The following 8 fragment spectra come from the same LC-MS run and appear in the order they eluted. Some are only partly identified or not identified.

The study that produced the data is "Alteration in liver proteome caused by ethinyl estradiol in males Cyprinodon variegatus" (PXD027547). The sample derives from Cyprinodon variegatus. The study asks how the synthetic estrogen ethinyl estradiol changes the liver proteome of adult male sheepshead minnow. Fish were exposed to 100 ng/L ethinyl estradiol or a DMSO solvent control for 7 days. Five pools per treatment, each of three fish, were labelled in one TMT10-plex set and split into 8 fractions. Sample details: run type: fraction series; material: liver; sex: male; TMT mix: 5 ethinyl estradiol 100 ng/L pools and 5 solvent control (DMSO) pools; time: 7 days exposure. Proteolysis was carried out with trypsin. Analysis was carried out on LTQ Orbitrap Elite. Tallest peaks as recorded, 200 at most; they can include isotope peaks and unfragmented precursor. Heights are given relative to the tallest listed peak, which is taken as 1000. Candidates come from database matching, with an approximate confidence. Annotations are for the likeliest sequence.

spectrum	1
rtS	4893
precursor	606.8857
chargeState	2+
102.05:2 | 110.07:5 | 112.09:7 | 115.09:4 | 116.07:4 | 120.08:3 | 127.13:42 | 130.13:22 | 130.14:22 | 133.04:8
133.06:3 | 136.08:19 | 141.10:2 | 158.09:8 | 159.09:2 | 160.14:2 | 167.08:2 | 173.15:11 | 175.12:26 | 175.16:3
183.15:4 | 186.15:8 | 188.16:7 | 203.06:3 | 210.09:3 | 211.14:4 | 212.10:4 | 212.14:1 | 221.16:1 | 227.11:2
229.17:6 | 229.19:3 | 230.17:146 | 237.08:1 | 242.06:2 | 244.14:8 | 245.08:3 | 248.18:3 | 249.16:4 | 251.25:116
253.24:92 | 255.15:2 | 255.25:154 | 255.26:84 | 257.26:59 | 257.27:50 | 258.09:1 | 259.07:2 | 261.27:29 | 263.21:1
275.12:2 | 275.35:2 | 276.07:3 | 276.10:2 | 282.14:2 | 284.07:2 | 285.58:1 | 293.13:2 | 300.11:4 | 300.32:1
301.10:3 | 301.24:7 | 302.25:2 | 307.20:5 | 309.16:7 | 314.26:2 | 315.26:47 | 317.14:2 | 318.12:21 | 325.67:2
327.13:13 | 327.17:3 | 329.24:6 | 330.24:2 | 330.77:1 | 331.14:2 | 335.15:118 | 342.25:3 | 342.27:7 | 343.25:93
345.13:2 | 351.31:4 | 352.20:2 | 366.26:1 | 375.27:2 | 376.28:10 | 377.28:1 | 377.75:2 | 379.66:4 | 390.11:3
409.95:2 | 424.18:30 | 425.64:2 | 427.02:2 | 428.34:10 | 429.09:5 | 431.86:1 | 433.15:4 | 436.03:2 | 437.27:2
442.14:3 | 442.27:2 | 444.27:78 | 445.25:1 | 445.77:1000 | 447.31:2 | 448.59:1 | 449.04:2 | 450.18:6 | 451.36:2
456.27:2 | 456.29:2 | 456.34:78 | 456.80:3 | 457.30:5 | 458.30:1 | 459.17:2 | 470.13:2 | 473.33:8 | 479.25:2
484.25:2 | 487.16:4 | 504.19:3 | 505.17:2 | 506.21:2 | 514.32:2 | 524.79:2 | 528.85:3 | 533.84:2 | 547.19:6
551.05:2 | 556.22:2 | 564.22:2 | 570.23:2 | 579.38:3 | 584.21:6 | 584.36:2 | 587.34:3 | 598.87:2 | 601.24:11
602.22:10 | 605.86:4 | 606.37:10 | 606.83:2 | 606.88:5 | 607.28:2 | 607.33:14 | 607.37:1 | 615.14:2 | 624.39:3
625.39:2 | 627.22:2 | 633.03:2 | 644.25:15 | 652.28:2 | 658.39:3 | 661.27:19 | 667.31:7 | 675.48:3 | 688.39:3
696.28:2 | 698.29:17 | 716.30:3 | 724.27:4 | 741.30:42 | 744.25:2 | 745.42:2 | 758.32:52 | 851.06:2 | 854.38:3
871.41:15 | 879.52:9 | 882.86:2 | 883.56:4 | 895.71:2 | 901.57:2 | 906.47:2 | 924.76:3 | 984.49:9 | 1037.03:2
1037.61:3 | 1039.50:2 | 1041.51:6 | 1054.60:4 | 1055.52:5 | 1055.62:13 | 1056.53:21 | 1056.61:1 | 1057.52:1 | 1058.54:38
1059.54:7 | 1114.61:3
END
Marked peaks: nothing assigned
Call: no peptide assigned
Part of the spectrum fits: (tmt)-LLPPNDC(cam)R (2+), giving y1 175.12, y2 335.15, y3 450.18, b2 456.34, y4 564.22, y5 661.27, y6 758.32, y7 871.41, b6 879.52

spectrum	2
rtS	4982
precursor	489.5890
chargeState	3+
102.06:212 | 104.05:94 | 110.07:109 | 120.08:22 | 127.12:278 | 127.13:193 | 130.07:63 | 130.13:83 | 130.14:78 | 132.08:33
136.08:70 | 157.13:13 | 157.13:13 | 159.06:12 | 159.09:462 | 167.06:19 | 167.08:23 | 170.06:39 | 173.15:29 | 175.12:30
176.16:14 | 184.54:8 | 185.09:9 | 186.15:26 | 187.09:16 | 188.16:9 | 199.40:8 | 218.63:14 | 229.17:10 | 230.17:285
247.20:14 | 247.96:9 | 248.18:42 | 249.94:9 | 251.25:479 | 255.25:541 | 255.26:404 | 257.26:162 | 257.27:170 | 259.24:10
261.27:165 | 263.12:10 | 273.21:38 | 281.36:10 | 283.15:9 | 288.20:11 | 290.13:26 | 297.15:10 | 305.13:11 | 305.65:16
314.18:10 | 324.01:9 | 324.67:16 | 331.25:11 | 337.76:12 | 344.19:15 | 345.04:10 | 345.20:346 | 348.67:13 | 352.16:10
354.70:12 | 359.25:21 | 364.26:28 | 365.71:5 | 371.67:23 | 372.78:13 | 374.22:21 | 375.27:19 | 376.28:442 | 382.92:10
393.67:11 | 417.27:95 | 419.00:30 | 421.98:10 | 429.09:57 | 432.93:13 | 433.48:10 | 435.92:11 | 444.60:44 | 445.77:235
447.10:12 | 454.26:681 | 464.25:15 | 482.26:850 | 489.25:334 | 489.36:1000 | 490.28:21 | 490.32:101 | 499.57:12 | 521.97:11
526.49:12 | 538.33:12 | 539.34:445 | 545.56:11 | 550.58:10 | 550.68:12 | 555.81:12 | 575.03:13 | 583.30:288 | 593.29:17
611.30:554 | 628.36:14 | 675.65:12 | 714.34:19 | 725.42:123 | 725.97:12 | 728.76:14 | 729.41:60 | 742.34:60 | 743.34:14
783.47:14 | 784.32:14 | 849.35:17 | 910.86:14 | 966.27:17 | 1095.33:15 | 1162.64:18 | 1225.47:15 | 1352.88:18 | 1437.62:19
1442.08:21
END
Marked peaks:
ion	m/z
imm(E)	102.06
imm(M)	104.05
imm(H)	110.07
reporter ion	127.12
reporter ion	127.13
reporter ion	130.13
reporter ion	130.14
imm(Y)	136.08
imm(W)	159.09
tag ion	230.17
b3-H2O 2+	297.15
b1	345.20
y3-NH3 2+	354.70
y1-NH3	359.25
b4 2+	371.67
y1	376.28
a2	454.26
b2-H2O	464.25
b2	482.26
y2	539.34
a3	583.30
b3-H2O	593.29
b3	611.30
a4	714.34
y3	725.42
b4	742.34
Call: (tmt)-DHEMWYK(tmt) (85%)

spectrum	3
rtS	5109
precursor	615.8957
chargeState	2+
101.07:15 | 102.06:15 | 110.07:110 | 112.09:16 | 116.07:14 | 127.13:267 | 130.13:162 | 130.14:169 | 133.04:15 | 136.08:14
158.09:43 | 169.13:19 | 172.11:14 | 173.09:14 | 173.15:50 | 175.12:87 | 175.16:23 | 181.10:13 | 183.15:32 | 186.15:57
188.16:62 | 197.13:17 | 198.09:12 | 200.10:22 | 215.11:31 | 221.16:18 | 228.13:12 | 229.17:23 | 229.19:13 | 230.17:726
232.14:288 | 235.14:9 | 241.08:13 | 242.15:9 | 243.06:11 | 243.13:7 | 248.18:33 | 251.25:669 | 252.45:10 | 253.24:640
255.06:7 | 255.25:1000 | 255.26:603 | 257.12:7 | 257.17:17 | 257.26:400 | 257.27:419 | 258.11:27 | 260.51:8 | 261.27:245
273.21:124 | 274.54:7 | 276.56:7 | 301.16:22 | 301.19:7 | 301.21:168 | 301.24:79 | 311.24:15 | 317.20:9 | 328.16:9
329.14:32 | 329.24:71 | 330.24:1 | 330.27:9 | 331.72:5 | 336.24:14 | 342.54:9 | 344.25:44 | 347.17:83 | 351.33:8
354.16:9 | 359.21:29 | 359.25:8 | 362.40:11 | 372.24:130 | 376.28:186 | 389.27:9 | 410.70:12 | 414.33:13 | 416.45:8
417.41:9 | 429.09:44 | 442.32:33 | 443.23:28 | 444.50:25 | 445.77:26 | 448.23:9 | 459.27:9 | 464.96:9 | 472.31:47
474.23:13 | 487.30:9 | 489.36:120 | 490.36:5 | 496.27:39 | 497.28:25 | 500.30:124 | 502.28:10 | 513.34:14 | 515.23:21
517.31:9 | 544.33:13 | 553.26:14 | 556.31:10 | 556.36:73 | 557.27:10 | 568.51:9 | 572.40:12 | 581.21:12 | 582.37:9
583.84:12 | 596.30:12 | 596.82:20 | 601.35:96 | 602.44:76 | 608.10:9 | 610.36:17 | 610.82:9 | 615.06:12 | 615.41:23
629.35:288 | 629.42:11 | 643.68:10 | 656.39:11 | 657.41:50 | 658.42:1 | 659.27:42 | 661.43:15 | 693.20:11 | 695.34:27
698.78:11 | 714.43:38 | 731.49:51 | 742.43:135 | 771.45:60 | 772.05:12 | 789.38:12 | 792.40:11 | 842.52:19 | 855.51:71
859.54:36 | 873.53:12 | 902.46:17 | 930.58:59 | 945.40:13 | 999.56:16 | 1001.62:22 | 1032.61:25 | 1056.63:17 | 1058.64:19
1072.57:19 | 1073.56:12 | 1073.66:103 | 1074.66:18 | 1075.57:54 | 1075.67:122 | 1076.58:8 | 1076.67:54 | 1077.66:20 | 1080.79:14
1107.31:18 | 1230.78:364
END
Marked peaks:
ion	m/z
imm(Q)	101.07
imm(E)	102.06
reporter ion	127.13
reporter ion	130.13
reporter ion	130.14
tag ion	230.17
a1	273.21
b1	301.21
a2	344.25
y1-NH3	359.25
b2	372.24
y1	376.28
a3	472.31
y2	489.36
y2 isotope	490.36
b3	500.30
a4	601.35
y3	602.44
b4	629.35
a5	714.43
y4	731.49
b5	742.43
y5-NH3	842.52
b6	855.51
y5	859.54
y6	930.58
p	1230.78
Call: (tmt)-AAQEILK(tmt) (90%)

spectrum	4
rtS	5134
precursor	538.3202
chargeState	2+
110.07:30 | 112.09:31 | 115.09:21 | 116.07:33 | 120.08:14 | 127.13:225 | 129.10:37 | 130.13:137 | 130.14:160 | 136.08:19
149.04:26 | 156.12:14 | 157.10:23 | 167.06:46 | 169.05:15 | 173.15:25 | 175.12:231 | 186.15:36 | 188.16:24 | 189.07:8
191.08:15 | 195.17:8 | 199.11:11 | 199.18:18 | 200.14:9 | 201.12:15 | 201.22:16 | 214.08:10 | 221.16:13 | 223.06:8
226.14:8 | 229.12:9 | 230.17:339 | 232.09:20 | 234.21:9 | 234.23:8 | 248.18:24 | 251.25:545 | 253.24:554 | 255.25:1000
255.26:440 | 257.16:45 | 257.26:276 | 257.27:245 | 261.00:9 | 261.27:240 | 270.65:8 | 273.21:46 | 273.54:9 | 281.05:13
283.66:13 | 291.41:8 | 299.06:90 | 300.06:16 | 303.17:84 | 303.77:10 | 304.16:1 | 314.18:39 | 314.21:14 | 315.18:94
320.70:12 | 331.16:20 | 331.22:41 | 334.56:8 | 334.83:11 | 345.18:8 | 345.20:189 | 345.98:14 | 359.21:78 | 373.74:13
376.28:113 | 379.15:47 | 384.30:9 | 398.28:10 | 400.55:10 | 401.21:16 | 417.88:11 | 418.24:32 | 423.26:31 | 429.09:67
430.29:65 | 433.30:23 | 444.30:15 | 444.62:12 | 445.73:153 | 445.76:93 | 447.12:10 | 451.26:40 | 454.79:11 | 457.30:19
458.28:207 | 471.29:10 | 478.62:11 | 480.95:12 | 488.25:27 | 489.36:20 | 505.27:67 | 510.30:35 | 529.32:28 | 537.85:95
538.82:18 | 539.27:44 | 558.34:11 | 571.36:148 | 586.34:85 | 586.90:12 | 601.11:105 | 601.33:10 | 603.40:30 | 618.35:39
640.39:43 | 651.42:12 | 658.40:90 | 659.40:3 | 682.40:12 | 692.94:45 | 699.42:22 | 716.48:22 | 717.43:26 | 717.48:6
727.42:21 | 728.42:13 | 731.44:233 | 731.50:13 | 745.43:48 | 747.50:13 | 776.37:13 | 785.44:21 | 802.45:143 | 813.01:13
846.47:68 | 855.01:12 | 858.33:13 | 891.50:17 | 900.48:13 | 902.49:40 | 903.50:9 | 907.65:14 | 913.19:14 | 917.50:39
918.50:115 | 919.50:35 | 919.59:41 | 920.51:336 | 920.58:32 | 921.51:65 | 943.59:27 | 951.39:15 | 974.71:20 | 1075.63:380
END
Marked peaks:
ion	m/z
imm(R-NH3)	112.09
reporter ion	127.13
reporter ion	130.13
reporter ion	130.14
y1	175.12
tag ion	230.17
y2-NH3	257.16
y3-NH3	314.18
b1	345.20
y4-NH3	401.21
y4	418.24
a2	430.29
b2	458.28
y5-NH3	488.25
y5	505.27
p-H2O 2+	529.32
b3	571.36
y6-NH3	601.33
y6	618.35
b4-H2O	640.39
b4	658.40
b4 isotope	659.40
a5	717.43
b5-H2O	727.42
b5-H2O isotope	728.42
y7	731.44
b5	745.43
b6	802.45
p	1075.63
Call: (tmt)-DLLSSGVR (98%)

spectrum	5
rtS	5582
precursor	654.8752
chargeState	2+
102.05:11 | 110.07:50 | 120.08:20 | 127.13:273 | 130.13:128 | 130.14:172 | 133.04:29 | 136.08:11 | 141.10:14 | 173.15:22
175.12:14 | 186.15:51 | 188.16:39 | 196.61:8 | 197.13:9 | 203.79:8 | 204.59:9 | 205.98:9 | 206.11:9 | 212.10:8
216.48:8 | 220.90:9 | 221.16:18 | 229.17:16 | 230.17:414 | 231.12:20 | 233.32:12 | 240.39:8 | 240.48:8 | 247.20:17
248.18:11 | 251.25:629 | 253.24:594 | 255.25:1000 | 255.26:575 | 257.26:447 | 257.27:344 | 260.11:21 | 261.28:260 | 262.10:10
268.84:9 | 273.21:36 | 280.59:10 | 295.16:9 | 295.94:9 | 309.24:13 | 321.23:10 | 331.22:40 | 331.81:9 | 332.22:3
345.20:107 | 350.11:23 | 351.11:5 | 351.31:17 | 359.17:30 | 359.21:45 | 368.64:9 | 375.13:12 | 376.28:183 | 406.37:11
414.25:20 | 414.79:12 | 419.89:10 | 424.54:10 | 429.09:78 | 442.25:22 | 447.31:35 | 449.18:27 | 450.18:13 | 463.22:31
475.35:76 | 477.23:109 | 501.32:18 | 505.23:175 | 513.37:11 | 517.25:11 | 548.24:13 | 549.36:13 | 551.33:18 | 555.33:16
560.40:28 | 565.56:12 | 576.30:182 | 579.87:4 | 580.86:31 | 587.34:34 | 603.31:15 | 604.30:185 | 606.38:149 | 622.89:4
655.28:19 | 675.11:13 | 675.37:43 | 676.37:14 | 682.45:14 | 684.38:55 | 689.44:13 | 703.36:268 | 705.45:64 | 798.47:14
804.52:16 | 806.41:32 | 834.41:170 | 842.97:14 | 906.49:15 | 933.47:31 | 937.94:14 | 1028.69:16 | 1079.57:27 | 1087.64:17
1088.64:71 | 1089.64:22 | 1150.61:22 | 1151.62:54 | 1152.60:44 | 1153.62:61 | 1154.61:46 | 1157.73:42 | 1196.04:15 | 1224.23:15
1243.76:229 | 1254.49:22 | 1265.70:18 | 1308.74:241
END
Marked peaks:
ion	m/z
reporter ion	127.13
reporter ion	130.13
reporter ion	130.14
imm(C(cam))	133.04
tag ion	230.17
b1	345.20
int(C(cam)VV)	359.17
y1	376.28
y2	475.35
a2	477.23
b2	505.23
a3	576.30
b3	604.30
y3	606.38
a4	675.37
a4 isotope	676.37
b4	703.36
y4	705.45
y5	804.52
a5	806.41
b5	834.41
b6	933.47
p	1308.74
Call: (tmt)-DC(cam)VVMVK(tmt) (85%)

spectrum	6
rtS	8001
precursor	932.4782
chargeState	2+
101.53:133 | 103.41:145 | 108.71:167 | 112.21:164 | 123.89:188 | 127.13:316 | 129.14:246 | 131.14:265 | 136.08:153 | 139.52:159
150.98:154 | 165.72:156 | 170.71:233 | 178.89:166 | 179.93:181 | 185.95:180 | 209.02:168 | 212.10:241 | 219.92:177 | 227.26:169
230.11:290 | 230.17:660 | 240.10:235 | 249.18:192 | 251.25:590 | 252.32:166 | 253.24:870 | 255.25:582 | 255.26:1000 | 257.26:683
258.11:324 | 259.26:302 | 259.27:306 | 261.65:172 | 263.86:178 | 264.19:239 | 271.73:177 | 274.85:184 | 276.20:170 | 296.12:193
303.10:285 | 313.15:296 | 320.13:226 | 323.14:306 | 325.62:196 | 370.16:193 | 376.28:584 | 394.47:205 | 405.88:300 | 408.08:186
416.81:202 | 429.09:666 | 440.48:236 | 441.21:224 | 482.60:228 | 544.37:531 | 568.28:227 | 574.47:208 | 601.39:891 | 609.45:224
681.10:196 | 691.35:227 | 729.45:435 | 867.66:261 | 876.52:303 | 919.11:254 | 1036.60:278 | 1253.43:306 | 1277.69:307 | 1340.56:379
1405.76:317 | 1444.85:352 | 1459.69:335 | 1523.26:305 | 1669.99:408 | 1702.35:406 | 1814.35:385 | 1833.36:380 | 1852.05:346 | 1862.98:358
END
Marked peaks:
ion	m/z
reporter ion	127.13
reporter ion	129.14
reporter ion	131.14
tag ion	230.17
b2	303.10
y1	376.28
y3	544.37
y4	601.39
y6	729.45
y7	876.52
Call: (ac)-MEQTQTINFGAGPAK(tmt) (90%)

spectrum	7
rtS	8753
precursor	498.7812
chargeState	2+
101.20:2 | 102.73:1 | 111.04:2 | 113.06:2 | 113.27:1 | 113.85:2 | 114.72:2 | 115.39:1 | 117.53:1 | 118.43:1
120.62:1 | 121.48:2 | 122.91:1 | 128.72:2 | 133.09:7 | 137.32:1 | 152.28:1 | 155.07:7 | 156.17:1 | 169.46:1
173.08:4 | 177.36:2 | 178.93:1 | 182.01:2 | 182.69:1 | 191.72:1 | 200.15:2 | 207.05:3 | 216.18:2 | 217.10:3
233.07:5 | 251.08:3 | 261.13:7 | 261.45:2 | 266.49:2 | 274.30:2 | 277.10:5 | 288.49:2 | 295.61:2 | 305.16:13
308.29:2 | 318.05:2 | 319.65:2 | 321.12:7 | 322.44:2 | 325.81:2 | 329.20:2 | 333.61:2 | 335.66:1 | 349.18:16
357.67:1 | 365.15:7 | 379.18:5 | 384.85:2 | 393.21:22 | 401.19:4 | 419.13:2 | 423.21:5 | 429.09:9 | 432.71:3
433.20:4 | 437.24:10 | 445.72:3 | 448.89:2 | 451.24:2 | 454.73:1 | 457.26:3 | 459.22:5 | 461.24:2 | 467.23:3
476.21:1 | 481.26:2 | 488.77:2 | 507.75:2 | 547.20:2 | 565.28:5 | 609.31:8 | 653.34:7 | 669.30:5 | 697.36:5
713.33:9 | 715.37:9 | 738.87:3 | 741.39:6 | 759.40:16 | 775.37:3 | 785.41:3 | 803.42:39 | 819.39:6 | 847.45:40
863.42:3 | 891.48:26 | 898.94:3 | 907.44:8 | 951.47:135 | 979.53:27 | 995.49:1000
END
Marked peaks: nothing assigned
Call: unknown

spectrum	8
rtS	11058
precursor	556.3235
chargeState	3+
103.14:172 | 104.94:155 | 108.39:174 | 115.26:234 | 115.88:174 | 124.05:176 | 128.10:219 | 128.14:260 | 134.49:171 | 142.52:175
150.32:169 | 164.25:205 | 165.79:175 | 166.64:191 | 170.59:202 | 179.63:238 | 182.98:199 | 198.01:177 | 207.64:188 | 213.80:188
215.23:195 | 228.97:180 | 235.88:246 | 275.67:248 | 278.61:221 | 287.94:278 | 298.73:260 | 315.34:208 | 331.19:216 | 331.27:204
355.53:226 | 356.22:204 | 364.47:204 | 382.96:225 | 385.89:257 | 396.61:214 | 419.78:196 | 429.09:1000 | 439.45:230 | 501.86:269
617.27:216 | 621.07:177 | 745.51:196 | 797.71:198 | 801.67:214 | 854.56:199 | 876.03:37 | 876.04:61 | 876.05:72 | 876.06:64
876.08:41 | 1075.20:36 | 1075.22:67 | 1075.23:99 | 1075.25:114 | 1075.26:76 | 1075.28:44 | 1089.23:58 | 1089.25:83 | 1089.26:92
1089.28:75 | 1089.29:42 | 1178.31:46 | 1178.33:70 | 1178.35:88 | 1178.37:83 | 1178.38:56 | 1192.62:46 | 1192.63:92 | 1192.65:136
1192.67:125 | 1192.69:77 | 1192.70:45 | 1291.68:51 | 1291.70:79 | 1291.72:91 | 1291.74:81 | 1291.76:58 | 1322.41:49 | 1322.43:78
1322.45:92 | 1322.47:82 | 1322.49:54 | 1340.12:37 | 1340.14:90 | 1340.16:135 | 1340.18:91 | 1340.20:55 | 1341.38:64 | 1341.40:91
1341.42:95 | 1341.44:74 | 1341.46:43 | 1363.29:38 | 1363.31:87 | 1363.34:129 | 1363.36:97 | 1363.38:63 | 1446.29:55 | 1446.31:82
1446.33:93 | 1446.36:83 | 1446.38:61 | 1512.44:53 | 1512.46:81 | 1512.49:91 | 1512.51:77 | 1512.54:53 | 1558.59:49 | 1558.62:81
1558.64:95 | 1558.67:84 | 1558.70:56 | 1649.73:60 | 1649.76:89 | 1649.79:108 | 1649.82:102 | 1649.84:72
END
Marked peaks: nothing assigned
Call: unknown